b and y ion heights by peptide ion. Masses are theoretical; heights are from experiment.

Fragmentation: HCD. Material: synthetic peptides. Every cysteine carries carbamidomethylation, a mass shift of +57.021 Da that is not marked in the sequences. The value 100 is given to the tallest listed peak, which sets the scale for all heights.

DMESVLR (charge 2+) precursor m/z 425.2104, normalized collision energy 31
175.119  18 (y1)
247.075  14 (b2)
288.203  10 (y2)
376.117  2 (b3)
387.271  9 (y3)
474.303  61 (y4)
603.346  100 (y5)

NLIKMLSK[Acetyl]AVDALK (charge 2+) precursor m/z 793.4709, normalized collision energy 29
147.113  21 (y1)
228.134  93 (b2)
260.197  13 (y2)
331.234  36 (y3)
341.218  74 (b3)
446.261  22 (y4)
469.313  3 (b4)
485.791  3 (b8²⁺)
521.310  14 (b9²⁺)
545.329  11 (y5)
570.844  3 (b10²⁺)
600.354  28 (b5)
616.366  19 (y6)
623.365  65 (y11²⁺)
628.358  21 (b11²⁺)
663.876  8 (b12²⁺)
679.907  62 (y12²⁺)
713.438  22 (b6)
736.449  8 (y13²⁺)
786.472  19 (y7)
800.470  12 (b7)
873.504  57 (y8)
970.575  8 (b8)
986.588  57 (y9)
1041.613  11 (b9)
1117.629  100 (y10)
1140.681  9 (b10)
1245.724  97 (y11)
1255.708  15 (b11)
1326.745  9 (b12)
1358.808  20 (y12)
1439.829  8 (b13)

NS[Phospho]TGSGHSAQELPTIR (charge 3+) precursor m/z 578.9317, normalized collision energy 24
175.119  5 (y1)
243.655  16 (y4²⁺)
282.049  13 (b2)
288.203  1 (y2)
300.197  4 (y5²⁺)
383.096  1 (b3)
389.251  3 (y3)
404.635  2 (b8²⁺)
428.748  4 (y7²⁺)
486.303  100 (y4)
504.183  2 (b10²⁺)
568.704  15 (b11²⁺)
599.388  17 (y5)
604.823  9 (y11²⁺)
625.246  5 (b12²⁺)
648.339  9 (y12²⁺)
676.849  60 (y13²⁺)
727.373  41 (y14²⁺)
728.430  17 (y6)
810.872  9 (y15²⁺)
856.489  12 (y7)
927.526  5 (y8)
1014.558  4 (y9)
1136.400  3 (b11)

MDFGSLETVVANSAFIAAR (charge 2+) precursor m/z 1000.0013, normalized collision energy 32
175.119  12 (y1)
246.156  5 (y2)
247.075  16 (b2)
317.193  16 (y3)
430.277  4 (y4)
451.165  2 (b4)
538.197  5 (b5)
577.346  8 (y5)
648.383  7 (y6)
651.281  5 (b6)
735.415  13 (y7)
780.323  5 (b7)
849.458  28 (y8)
881.371  3 (b8)
920.495  72 (y9)
1019.563  100 (y10)
1118.632  39 (y11)
1219.679  57 (y12)
1348.722  50 (y13)
1461.806  17 (y14)
1548.838  7 (y15)
1605.859  8 (y16)

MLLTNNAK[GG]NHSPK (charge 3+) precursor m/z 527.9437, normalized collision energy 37
147.113  50 (y1)
244.166  100 (y2)
245.132  37 (b2)
331.198  59 (y3)
448.241  8 (y7²⁺)
468.257  10 (y4)
505.262  18 (y8²⁺)
562.284  32 (y9²⁺)
582.299  27 (y5)
612.808  42 (y10²⁺)
669.350  34 (y11²⁺)
824.437  27 (y6)
895.474  26 (y7)
1009.517  19 (y8)
1123.560  15 (y9)

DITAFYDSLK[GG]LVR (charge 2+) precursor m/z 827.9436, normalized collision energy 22
175.119  33 (y1)
229.118  17 (b2)
274.187  16 (y2)
330.166  22 (b3)
387.271  30 (y3)
401.203  32 (b4)
548.271  38 (b5)
554.311  3 (y8²⁺)
627.846  20 (y9²⁺)
629.409  27 (y4)
663.364  28 (y10²⁺)
711.335  17 (b6)
713.888  84 (y11²⁺)
742.493  11 (y5)
770.430  7 (y12²⁺)
826.362  7 (b7)
829.525  30 (y6)
913.394  6 (b8)
944.552  58 (y7)
1026.478  5 (b9)
1107.616  100 (y8)
1254.684  64 (y9)
1268.616  13 (b10)
1325.721  22 (y10)
1381.700  7 (b11)
1426.769  10 (y11)
1480.768  19 (b12)

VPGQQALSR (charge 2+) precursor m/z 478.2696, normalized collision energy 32
175.119  2 (y1)
197.128  3 (b2)
262.151  4 (y2)
351.698  1 (y6²⁺)
375.235  4 (y3)
428.735  100 (y8²⁺)
446.272  9 (y4)
574.331  11 (y5)
702.389  6 (y6)
759.411  33 (y7)
856.464  11 (y8)

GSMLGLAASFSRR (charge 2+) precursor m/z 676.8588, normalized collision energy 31
175.119  100 (y1)
276.101  72 (b3)
389.185  19 (b4)
397.717  11 (y7²⁺)
446.207  24 (b5)
454.259  8 (y8²⁺)
482.770  25 (y9²⁺)
539.312  40 (y10²⁺)
559.291  10 (b6)
604.832  30 (y11²⁺)
648.348  18 (y12²⁺)
652.353  15 (y5)
723.390  27 (y6)
794.427  39 (y7)
907.511  10 (y8)
964.532  48 (y9)
1178.599  37 (b12)

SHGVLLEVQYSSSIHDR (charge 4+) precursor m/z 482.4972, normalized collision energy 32
175.119  32 (y1)
214.106  8 (y3²⁺)
225.098  18 (b2)
270.648  3 (y4²⁺)
282.120  20 (b3)
290.146  21 (y2)
314.164  8 (y5²⁺)
322.154  3 (y8³⁺)
357.680  23 (y6²⁺)
364.840  2 (y9³⁺)
368.703  4 (b7²⁺)
381.188  47 (b4)
397.863  2 (y10³⁺)
401.196  49 (y7²⁺)
427.205  70 (y3)
482.728  63 (y8²⁺)
494.272  96 (b5)
540.289  23 (y4)
546.757  7 (y9²⁺)
596.291  6 (y10²⁺)
607.356  61 (b6)
627.321  37 (y5)
714.353  54 (y6)
736.399  100 (b7)
801.385  80 (y7)
835.467  11 (b8)
963.526  3 (b9)
964.448  38 (y8)
1092.507  5 (y9)